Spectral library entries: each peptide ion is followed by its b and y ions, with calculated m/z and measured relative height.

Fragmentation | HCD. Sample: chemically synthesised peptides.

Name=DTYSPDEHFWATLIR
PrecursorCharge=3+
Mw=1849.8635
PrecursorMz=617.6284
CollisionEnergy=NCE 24
peak_mz	rel. int.	Ion
175.119	30	y1
217.082	320	b2
380.145	50	b3
401.287	20	y3
467.177	90	b4
502.335	20	y4
573.372	60	y5
586.814	60	y9(2+)
644.328	50	y10(2+)
692.854	889	y11(2+)
736.370	799	y12(2+)
759.451	40	y6
817.902	999	y13(2+)
906.520	40	y7
1043.578	20	y8

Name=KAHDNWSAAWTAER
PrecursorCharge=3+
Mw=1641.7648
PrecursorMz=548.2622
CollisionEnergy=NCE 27
peak_mz	rel. int.	Ion
175.119	90	y1
200.139	20	b2
238.627	30	y4(2+)
304.162	50	y2
331.666	200	y5(2+)
337.198	30	b3
367.185	40	y6(2+)
375.199	330	y3
376.677	130	b6(2+)
420.193	320	b7(2+)
452.225	50	b4
455.712	500	b8(2+)
476.246	999	y4
491.230	430	b9(2+)
539.259	30	y9(2+)
566.268	40	b5
584.270	130	b10(2+)
634.794	60	b11(2+)
662.326	949	y5
733.363	569	y6
752.347	70	b6
804.400	380	y7
839.379	90	b7
891.432	170	y8
910.417	180	b8
981.454	340	b9
1167.533	10	b10

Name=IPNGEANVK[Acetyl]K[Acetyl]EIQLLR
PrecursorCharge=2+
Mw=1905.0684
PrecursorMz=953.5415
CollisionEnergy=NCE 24
peak_mz	rel. int.	Ion
175.119	250	y1
211.144	40	b2
288.203	160	y2
325.187	30	b3
401.287	130	y3
511.251	110	b5
529.346	190	y4
582.288	110	b6
642.430	160	y5
696.331	80	b7
771.472	160	y6
791.452	90	y13(2+)
795.400	150	b8
848.473	160	y14(2+)
896.999	999	y15(2+)
941.578	270	y7
1111.683	490	y8
1135.611	90	b10
1210.752	180	y9
1264.653	50	b11
1324.795	260	y10
1377.737	90	b12
1395.832	240	y11
1581.896	40	y13
1695.939	50	y14

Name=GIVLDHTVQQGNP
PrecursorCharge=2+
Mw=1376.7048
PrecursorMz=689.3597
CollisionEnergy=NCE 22
peak_mz	rel. int.	Ion
116.071	629	y1
171.113	50	b2
230.114	130	y2
270.181	100	b3
287.135	120	y3
383.265	30	b4
415.194	110	y4
482.267	40	b9(2+)
543.252	80	y5
546.296	260	b10(2+)
574.807	270	b11(2+)
604.307	10	y11(2+)
631.828	999	b12(2+)
635.351	30	b6
736.399	30	b7
835.467	230	b8
963.526	380	b9
995.454	20	y9
1091.584	200	b10
1108.538	20	y10
1148.606	200	b11
1262.649	440	b12

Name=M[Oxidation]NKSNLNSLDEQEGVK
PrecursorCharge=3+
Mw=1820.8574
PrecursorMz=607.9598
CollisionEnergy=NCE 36
peak_mz	rel. int.	Ion
147.113	210	y1
246.181	30	y2
262.086	100	b2
303.203	270	y3
390.181	80	b3
409.695	20	b7(2+)
432.245	190	y4
453.211	30	b8(2+)
477.213	20	b4
560.304	130	y5
591.255	250	b5
689.346	300	y6
704.340	160	b6
804.373	999	y7
818.383	50	b7
905.415	30	b8
917.457	270	y8
1004.490	270	y9
1118.532	70	y10

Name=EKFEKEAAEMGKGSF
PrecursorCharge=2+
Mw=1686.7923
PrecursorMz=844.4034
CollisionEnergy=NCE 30
peak_mz	rel. int.	Ion
166.086	257	y1
253.118	135	y2
258.145	310	b2
310.140	108	y3
405.213	891	b3
438.235	513	y4
495.256	904	y5
534.256	526	b4
577.779	135	y11(2+)
626.297	729	y6
662.351	338	b5
689.837	594	b12(2+)
715.835	648	y13(2+)
718.348	635	b13(2+)
755.339	459	y7
761.864	891	b14(2+)
779.882	580	y14(2+)
791.393	378	b6
826.376	999	y8
862.430	324	b7
897.413	500	y9
933.468	391	b8
1026.456	675	y10
1062.510	648	b9
1154.551	635	y11
1193.551	567	b10
1250.572	310	b11
1283.594	405	y12
1430.662	446	y13

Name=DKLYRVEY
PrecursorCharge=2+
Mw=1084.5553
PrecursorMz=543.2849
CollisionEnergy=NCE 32
peak_mz	rel. int.	Ion
182.081	160	y1
244.129	170	b2
357.213	120	b3
388.227	10	b6(2+)
452.748	70	b7(2+)
485.771	100	y7(2+)
520.277	30	b4
566.293	140	y4
676.378	40	b5
729.357	719	y5
775.446	20	b6
842.441	999	y6
904.489	60	b7

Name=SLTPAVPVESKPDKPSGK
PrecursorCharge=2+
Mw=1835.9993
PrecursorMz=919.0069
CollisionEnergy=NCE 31
peak_mz	rel. int.	Ion
147.113	30	y1
201.123	160	b2
204.134	10	y2
302.171	110	b3
388.219	150	y4
470.261	120	b5
516.314	110	y5
569.329	100	b6
634.846	290	y12(2+)
684.380	70	y13(2+)
728.394	240	y7
768.425	290	y15(2+)
818.949	70	y16(2+)
856.489	40	y8
943.521	80	y9
1072.563	60	y10
1171.632	30	y11
1268.684	999	y12
1367.753	50	y13
1438.790	30	y14
1535.843	120	y15

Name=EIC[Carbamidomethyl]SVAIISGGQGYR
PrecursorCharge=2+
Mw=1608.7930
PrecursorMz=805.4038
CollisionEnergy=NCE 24
peak_mz	rel. int.	Ion
175.119	50	y1
243.134	50	b2
338.182	20	y2
395.204	80	y3
403.165	140	b3
490.197	80	b4
523.262	40	y4
580.284	90	y5
589.265	110	b5
637.305	440	y6
660.302	260	b6
684.340	100	y13(2+)
724.337	749	y7
773.386	200	b7
837.421	879	y8
886.470	80	b8
950.505	509	y9
973.502	50	b9
1021.543	999	y10
1120.611	140	y11
1207.643	180	y12
1215.604	20	b12
1367.674	90	y13
1435.689	10	b14

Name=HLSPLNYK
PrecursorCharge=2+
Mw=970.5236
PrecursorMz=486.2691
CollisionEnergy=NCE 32
peak_mz	rel. int.	Ion
147.113	310	y1
251.150	999	b2
310.176	290	y2
317.682	10	y5(2+)
331.685	20	b6(2+)
338.182	240	b3
413.216	30	b7(2+)
424.219	240	y3
435.235	50	b4
537.303	50	y4
548.319	160	b5
634.356	370	y5
662.362	280	b6
721.388	809	y6
825.425	60	b7
834.472	360	y7

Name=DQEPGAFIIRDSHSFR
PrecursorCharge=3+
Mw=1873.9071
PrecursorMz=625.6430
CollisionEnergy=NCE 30
peak_mz	rel. int.	Ion
175.119	20	y1
244.093	200	b2
373.135	60	b3
565.807	20	y9(2+)
633.310	30	y5
639.341	30	y10(2+)
674.860	20	y11(2+)
703.370	70	y12(2+)
751.897	999	y13(2+)
816.418	250	y14(2+)

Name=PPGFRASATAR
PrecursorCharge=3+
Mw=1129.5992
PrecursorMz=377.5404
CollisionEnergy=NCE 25
peak_mz	rel. int.	Ion
175.119	10	y1
468.754	100	y9(2+)
517.281	999	y10(2+)